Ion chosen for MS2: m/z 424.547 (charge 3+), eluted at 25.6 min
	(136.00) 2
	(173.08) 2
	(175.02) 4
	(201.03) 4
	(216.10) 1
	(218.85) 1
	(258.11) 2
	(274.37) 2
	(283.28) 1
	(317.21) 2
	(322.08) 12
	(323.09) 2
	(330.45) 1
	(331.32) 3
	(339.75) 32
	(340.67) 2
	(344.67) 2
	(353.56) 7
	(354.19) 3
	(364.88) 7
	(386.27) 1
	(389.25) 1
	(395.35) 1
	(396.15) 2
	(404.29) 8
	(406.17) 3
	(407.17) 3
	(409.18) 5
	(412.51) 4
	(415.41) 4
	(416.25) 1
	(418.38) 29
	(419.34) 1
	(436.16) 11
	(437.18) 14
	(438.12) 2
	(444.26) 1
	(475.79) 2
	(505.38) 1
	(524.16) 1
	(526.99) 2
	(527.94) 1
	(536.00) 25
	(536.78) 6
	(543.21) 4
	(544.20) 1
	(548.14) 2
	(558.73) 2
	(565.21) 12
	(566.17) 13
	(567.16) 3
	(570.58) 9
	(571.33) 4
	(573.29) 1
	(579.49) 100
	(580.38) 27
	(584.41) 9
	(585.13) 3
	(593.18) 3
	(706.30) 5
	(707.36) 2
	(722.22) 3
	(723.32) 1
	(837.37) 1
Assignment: ISKDVYEN[+0.9840]FR
How sure: 90%
Close rivals: none in contention
PTMs: deamidation on N8
Molecular formula: C57H86N14O19
Theoretical neutral mass: 1270.6194 Da
Bond coverage: 7 of 9
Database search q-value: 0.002
Precursor neutral mass: 1270.619 Da
Fragment ions: 173.08 [a2], 175.02 [y1], 201.03 [b2], 322.08 [y2], 353.56 [b6^2+], 437.18 [y3], 438.12 [y3 M+1], 475.79 [b8^2+], 536.00 [y8^2+], 543.21 [b5], 544.20 [b5 M+1], 548.14 [y4-H2O], 566.17 [y4], 567.16 [y4 M+1], 579.49 [y9^2+], 706.30 [b6], 707.36 [b6 M+1]

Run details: Sample details: run type: standard; material: synthetic tryptic peptide pool. Instrument used: Orbitrap Fusion ETD. Fragmentation used: CID. Fragment masses are of low resolution, good to about 0.5 m/z. Material: synthetic peptides.